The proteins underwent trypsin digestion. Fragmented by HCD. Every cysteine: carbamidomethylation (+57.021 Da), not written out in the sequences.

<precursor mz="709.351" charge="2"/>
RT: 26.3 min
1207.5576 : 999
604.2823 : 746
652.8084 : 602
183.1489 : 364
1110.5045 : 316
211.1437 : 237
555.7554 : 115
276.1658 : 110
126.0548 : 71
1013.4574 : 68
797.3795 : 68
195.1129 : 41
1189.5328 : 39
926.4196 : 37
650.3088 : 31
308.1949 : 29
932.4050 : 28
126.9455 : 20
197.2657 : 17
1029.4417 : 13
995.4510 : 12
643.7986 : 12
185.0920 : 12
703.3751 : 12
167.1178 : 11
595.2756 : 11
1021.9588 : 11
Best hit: LPPPSEFGTSETR 99%
Calculated mass: 1416.6885 Da | Matched intensity: 94% | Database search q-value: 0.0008 | Order taken from the database: G8-E11, T12-R13
Peaks accounted for:
1207.5576 : 999 y11
604.2823 : 746 y11 2+
652.8084 : 602 y12 2+
183.1489 : 364 a2
1110.5045 : 316 y10
211.1437 : 237 b2
555.7554 : 115 y10 2+
276.1658 : 110 y2
126.0548 : 71 none
1013.4574 : 68 y9
797.3795 : 68 y7
195.1129 : 41 int PP
1189.5328 : 39 none
926.4196 : 37 y8
650.3088 : 31 y6
308.1949 : 29 b3
932.4050 : 28 none
126.9455 : 20 none
197.2657 : 17 none
1029.4417 : 13 none
995.4510 : 12 none
643.7986 : 12 y12-H2O 2+
185.0920 : 12 int PS
703.3751 : 12 none
167.1178 : 11 int PP-CO
595.2756 : 11 y11-H2O 2+
1021.9588 : 11 none